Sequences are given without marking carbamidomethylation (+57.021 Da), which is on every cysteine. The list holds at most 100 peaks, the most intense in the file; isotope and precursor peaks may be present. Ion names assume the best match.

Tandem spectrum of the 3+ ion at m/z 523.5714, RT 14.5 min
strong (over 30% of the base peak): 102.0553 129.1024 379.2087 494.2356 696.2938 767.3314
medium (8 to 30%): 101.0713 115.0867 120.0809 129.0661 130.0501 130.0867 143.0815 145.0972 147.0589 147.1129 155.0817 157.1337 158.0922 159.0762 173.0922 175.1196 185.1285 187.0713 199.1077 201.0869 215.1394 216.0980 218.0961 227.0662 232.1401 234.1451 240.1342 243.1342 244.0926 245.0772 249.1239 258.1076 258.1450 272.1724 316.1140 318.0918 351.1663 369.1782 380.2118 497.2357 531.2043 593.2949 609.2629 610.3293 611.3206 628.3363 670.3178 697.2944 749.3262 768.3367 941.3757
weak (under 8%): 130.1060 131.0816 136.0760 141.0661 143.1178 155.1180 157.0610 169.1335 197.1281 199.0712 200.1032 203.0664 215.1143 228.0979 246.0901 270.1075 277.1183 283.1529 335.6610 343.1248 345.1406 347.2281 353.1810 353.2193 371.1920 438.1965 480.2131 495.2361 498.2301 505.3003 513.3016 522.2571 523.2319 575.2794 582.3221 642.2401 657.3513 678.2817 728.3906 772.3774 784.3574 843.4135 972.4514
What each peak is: Q immonium 101.0713 | E immonium 102.0553 | F immonium 120.0809 | y1-NH3+ 158.0922 | y1+ 175.1196 | y2-NH3+ 215.1143 | y2+ 232.1401 | internal SDD 318.0918 | internal EQL-H2O 353.1810 | internal EQL 371.1920 | y3+ 379.2087 | y3+ isotope 380.2118 | y4+ 494.2356 | y4+ isotope 495.2361 | y5+ 609.2629 | y6-H2O+ 678.2817 | y6+ 696.2938 | y6+ isotope 697.2944 | y7-H2O+ 749.3262 | y7+ 767.3314 | y7+ isotope 768.3367
ID: (+43.01)-EKEQLMASDDFGR (confidence 98%)
Mods: carbamylation on the N-terminus
Chemical formula: C64H101N19O25S
Mass error: -0.8 ppm
Intensity explained: 38%
From protein: Spectrin alpha chain, non-erythrocytic 1 (SPTAN1, Q13813)
Location: 273-285
Protein's organism: Homo sapiens
Residues the ladder does not order: E1-M6

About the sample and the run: Sample species: Homo sapiens. Protease: trypsin. Ions fragmented via HCD.